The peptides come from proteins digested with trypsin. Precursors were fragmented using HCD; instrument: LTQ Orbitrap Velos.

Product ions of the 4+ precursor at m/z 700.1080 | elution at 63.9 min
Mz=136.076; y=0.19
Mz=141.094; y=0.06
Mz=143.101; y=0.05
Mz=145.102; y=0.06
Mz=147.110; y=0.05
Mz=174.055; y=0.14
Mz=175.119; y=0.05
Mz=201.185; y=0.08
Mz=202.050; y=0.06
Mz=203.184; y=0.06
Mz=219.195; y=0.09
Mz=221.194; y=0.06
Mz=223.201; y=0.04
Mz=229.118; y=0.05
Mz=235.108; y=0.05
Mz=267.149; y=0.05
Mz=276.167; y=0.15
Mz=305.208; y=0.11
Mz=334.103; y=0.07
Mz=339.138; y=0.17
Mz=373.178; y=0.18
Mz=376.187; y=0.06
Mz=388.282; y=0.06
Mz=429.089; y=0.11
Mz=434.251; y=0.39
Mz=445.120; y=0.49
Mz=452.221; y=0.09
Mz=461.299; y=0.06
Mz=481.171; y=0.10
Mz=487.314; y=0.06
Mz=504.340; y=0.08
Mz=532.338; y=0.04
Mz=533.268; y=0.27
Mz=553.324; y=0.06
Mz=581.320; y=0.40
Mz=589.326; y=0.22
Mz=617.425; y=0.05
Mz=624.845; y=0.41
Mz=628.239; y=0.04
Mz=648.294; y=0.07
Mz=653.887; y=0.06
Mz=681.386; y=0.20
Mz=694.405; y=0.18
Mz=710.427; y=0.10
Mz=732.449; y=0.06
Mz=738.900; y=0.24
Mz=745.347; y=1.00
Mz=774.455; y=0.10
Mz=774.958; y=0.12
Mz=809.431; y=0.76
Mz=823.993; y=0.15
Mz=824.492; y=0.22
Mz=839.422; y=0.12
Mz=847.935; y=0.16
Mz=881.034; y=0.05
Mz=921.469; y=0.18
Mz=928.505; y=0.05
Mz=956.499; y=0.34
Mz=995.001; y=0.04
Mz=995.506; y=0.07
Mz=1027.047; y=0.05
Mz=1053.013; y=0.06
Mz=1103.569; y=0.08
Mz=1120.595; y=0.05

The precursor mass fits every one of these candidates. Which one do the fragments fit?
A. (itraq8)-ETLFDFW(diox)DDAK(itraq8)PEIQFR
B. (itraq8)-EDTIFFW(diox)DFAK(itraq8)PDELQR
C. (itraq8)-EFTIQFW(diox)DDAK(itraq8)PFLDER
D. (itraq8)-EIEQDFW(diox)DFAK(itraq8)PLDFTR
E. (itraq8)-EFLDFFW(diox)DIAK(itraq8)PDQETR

E fits best.

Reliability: very likely, 90%
Annotated peaks:
  175.119 y1
  229.118 int LD
  276.167 y2
  305.208 intact tag
  334.103 int W(diox)D
  373.178 y6^2
  376.187 int FLD
  434.251 b1
  481.171 int FW(diox)D
  504.340 int AK(itraq8)
  533.268 y4
  553.324 a2
  581.320 b2
  589.326 y7^2
  617.425 int IAK(itraq8)
  624.845 y8^2
  628.239 int DFFW(diox)
  648.294 y5
  681.386 y9^2
  694.405 b3
  732.449 int DIAK(itraq8)
  738.900 y10^2
  745.347 y6
  809.431 b4
  839.422 y11-NH3^2
  847.935 y11^2
  921.469 y12^2
  928.505 a5
  956.499 b5
  995.001 y13^2
  995.506 y13^2 iso1
  1027.047 b11^2
  1103.569 b6